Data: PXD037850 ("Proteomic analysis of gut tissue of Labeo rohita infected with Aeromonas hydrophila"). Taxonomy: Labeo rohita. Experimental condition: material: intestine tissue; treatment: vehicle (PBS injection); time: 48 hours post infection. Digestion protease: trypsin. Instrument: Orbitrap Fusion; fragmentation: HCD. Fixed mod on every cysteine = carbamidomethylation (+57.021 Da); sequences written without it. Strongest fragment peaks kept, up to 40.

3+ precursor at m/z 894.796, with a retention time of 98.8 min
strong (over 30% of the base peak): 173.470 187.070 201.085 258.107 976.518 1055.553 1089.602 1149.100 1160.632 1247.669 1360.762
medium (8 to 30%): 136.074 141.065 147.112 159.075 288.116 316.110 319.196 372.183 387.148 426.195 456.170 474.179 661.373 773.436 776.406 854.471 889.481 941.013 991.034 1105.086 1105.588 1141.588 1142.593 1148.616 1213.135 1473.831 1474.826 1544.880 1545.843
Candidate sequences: {"ADAESVETTAYALLSALSLDDKVTAK": "99%"}
PTMs: none; Calculated monoisotopic mass: 2681.3647 Da; Explained intensity: 77%; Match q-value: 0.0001; Taxon: Labeo rohita; Measured neutral mass: 2681.366 Da; Order not shown by the fragments: A1-D2, T8-A10, D21-V23, T24-A25
Matched peaks:
| m/z | ion |
|---|---|
| 136.074 | Y immonium |
| 147.112 | y1 |
| 159.075 | a2 |
| 187.070 | b2 |
| 201.085 | int. AE |
| 258.107 | b3 |
| 288.116 | int. AES |
| 316.110 | int. DAE |
| 319.196 | y3 |
| 387.148 | b4 |
| 456.170 | b5-18 |
| 474.179 | b5 |
| 661.373 | y6 |
| 776.406 | y7 |
| 854.471 | y16^2 |
| 889.481 | y8 |
| 976.518 | y9 |
| 991.034 | y19^2 |
| 1055.553 | y20^2 |
| 1089.602 | y10 |
| 1105.086 | y21^2 |
| 1105.588 | y21^2+i |
| 1148.616 | y22^2 |
| 1160.632 | y11 |
| 1213.135 | y23^2 |
| 1247.669 | y12 |
| 1360.762 | y13 |
| 1473.831 | y14 |
| 1474.826 | y14+i |
| 1544.880 | y15 |